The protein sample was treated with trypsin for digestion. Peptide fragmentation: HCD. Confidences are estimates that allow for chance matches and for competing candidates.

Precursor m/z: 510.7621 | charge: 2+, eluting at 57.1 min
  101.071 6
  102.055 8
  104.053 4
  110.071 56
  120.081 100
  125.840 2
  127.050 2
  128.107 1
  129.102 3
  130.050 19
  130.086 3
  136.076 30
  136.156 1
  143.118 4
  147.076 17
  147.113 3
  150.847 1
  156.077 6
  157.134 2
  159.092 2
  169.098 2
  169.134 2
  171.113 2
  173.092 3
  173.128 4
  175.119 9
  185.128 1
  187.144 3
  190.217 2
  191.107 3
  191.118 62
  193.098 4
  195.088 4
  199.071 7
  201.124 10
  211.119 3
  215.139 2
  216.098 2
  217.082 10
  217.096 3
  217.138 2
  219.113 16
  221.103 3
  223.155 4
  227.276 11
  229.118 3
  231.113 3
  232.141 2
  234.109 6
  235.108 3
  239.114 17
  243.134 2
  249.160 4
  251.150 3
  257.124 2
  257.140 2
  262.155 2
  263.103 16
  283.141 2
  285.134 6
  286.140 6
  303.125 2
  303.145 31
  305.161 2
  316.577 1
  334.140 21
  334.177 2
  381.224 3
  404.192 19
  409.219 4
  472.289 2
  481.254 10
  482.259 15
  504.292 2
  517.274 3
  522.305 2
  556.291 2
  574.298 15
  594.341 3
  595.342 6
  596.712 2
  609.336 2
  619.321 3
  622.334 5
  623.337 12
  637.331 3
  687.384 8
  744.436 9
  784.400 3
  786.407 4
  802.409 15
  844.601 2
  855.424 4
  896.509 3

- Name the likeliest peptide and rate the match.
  {"AFDLGITHF": "99%"}

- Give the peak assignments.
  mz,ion
303.145,y2 +HF
404.192,y3 +T
517.274,y4 +I
574.298,y5 +G
687.384,y6 +L
802.409,y7 +D
219.113,b2 +AF
334.140,b3 +D
285.134,y2-H2O
556.291,y5-H2O
784.400,y7-H2O
191.118,a2
143.118,LG-CO internal
171.113,LG internal
187.144,IT-CO internal
201.124,DL-CO internal
211.119,TH-CO internal
215.139,IT internal
221.103,TH-H2O internal
229.118,DL internal
235.108,FD-CO internal
239.114,TH internal
263.103,FD internal
286.140,DLG internal
409.219,GITH internal
110.071,H immonium
120.081,F immonium

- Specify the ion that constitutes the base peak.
  m/z 120.081 is F immonium: the immonium ion of phenylalanine.

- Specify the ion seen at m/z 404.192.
  The ion observed at m/z 404.192 is y3. It represents the last 3 residues (THF), charge 1+.

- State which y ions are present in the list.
  y2, y3, y4, y5, y6 and y7.

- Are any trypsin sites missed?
  None present.